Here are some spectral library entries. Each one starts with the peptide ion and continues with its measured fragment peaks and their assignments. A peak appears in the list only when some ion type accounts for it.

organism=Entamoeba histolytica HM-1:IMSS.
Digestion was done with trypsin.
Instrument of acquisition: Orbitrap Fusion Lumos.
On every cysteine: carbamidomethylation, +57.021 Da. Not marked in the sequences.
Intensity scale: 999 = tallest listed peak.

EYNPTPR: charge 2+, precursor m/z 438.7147
BEGIN PEAKS
102.055;103 a_1
136.075;476 imm(Y)
175.119;249 y_1
235.639;310 y_4²⁺
255.145;98 y_2-NH3
265.118;477 a_2
272.172;220 y_2
275.103;75 b_2-H2O
293.113;66 b_2
373.219;104 y_3
389.146;108 b_3-H2O
452.263;152 y_4-H2O
470.272;999 y_4
584.319;404 y_5
END PEAKS
Estimated confidence: 0.99

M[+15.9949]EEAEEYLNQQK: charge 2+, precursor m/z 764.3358
BEGIN PEAKS
201.087;145 internal EA
213.087;192 b_2-CH4SO
243.109;144 internal NQ
249.090;632 a_2
257.161;134 y_2-H2O
258.145;225 y_2-NH3
259.075;473 b_2-H2O
259.092;104 internal EE
275.171;188 y_2
277.085;999 b_2
312.119;107 internal EEA-H2O
330.129;124 internal EEA
342.130;367 b_3-CH4SO
385.219;152 y_3-H2O
386.203;243 y_3-NH3
388.116;129 b_3-H2O
403.230;189 y_3
406.128;929 b_3
413.167;134 b_4-CH4SO
477.165;207 b_4
500.247;226 y_4-NH3
517.273;739 y_4
606.208;105 b_5
613.330;92 y_5-NH3
630.356;467 y_5
735.251;75 b_6
776.389;85 y_6-NH3
793.419;636 y_6
904.455;123 y_7-H2O
905.436;105 y_7-NH3
922.461;630 y_7
1033.495;125 y_8-H2O
1034.481;113 y_8-NH3
1051.505;624 y_8
1105.517;142 y_9-NH3
1122.540;843 y_9
1233.571;128 y_10-H2O
1251.584;502 y_10
1380.627;158 y_11
END PEAKS
Estimated confidence: 0.99

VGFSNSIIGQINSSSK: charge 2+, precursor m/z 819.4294
BEGIN PEAKS
157.097;71 b_2
186.087;45 internal GQ
202.082;121 internal SN
207.113;44 internal FS-CO
234.145;91 y_2
235.108;72 internal FS
271.104;90 internal SNS-H2O
289.114;64 internal SNS
292.129;75 internal GFS
299.171;78 internal IGQ
304.166;92 b_3
315.167;57 internal NSI
321.176;87 y_3
373.187;61 b_4-H2O
391.198;55 b_4
402.198;42 y_8-NH3²⁺
408.209;159 y_4
488.215;42 b_5-NH3
504.243;58 y_5-H2O
505.236;72 b_5
522.252;353 y_5
574.259;43 b_6-H2O
575.246;54 b_6-NH3
592.271;57 b_6
635.335;221 y_6
687.347;71 b_7-H2O
688.335;49 b_7-NH3
763.394;105 y_7
802.409;62 y_8-H2O
803.389;84 y_8-NH3
915.495;41 y_9-H2O
916.477;70 y_9-NH3
933.499;999 y_9
1046.582;297 y_10
1116.594;43 b_11
1133.614;277 y_11
1230.638;41 b_12
1247.660;166 y_12
1317.670;61 b_13
1334.689;154 y_13
END PEAKS
Estimated confidence: 0.99